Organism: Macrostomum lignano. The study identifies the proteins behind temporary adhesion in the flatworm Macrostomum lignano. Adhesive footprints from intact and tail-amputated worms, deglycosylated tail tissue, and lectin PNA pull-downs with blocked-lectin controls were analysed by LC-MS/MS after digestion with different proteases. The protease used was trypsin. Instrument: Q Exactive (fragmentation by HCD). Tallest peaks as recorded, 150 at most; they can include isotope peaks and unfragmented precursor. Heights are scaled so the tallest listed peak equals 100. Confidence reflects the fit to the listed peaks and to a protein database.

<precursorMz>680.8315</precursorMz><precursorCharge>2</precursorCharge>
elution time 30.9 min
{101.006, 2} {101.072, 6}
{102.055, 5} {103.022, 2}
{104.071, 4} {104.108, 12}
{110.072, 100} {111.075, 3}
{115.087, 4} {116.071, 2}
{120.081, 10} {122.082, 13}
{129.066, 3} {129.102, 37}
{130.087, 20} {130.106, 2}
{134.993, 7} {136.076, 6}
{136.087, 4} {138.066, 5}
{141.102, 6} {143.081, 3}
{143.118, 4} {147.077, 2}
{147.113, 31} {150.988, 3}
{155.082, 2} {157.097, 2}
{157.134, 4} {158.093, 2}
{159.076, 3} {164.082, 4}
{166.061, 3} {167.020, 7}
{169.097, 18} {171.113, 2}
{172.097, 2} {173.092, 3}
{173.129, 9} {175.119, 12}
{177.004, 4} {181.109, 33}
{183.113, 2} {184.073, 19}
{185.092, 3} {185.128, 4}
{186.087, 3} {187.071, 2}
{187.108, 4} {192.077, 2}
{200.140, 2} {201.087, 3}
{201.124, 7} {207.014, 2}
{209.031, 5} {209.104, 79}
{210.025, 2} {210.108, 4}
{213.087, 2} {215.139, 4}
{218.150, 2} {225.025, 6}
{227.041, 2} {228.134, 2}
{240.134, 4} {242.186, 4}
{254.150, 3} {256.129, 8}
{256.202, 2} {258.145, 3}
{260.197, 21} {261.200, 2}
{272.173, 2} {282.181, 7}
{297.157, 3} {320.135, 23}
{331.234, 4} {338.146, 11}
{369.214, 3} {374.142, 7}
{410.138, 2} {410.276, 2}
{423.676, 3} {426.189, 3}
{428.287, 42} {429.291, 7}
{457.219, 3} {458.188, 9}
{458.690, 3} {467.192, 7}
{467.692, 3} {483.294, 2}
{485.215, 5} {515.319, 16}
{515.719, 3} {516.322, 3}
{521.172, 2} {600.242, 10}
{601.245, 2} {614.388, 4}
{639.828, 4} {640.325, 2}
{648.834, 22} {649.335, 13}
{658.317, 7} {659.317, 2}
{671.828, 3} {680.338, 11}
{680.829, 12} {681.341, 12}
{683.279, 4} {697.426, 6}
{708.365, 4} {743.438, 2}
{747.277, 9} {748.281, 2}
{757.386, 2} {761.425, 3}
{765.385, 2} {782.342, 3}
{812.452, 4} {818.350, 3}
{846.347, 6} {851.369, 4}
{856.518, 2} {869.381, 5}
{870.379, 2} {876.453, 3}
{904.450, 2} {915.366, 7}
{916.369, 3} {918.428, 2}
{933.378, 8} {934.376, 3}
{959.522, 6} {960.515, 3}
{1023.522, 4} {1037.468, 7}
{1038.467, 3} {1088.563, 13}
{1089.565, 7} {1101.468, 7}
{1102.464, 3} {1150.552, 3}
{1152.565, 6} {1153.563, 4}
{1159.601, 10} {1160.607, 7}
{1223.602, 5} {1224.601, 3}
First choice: HAEFDM(ox)VSPALK (0.99)
Formula: C60H93N15O19S
Calculated monoisotopic mass: 1359.6493 Da
Error: -0.6 ppm
Share of listed intensity explained: 74%
Bond coverage: 11 of 11
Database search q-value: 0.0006
Stretches of unproven order: none
Peak labels: H immonium (110.072); b2 (209.104); y4 (428.287); y1-H2O (129.102); a2 (181.109); y1 (147.113); b3-H2O (320.135); p-CH4SO 2+ (648.834); y2 (260.197); y1-NH3 (130.087); int PA (169.097); y5 (515.319); p-CH4SO 2+ isotope (649.335); y10-CH4SO (1088.563); p 2+ (680.829); b3 (338.146); F immonium (120.081); y11-CH4SO (1159.601); b5 (600.242); b8-H2O 2+ (458.188); b6 (747.277); b8 (933.378); int SPA (256.129); b8 2+ (467.192); int PAL (282.181); b6 2+ (374.142); b8-H2O (915.366); y10-CH4SO isotope (1089.565); y4 isotope (429.291); b10 (1101.468); b10-CH4SO (1037.468); y11-CH4SO isotope (1160.607); int PA-CO (141.102); b7 (846.347); y10 (1152.565); y7-CH4SO (697.426); y9-CH4SO (959.522); y11 (1223.602); b8-CH4SO (869.381); E immonium (102.055); b4 (485.215); b2 isotope (210.108); y2-H2O (242.186); y10 isotope (1153.563); y8-CH4SO (812.452); y6 (614.388); y9 (1023.522); int AL (185.128); int AL-CO (157.134); y3 (331.234); int VS (187.108); b6-CH4SO (683.279); int AE (201.087); int SP (185.092); b8 isotope (934.376); a7 (818.350); H immonium isotope (111.075); int AE-CO (173.092); b10-CH4SO isotope (1038.467); y5 isotope (516.322); a4 (457.219); b9 2+ (515.719); y7 (761.425); b8 2+ isotope (467.692); y11 isotope (1224.601); b8-H2O 2+ isotope (458.690); p-H2O 2+ (671.828); y8 (876.453); b10 isotope (1102.464); b8-H2O isotope (916.369); b11-CH4SO (1150.552); b7-CH4SO (782.342); int SPAL (369.214); b7 2+ (423.676); b6 isotope (748.281); b5 isotope (601.245); y1-H2O isotope (130.106); b8-CH4SO isotope (870.379); int SP-CO (157.097); y2 isotope (261.200); y4-H2O (410.276); int FDM(ox) (410.138)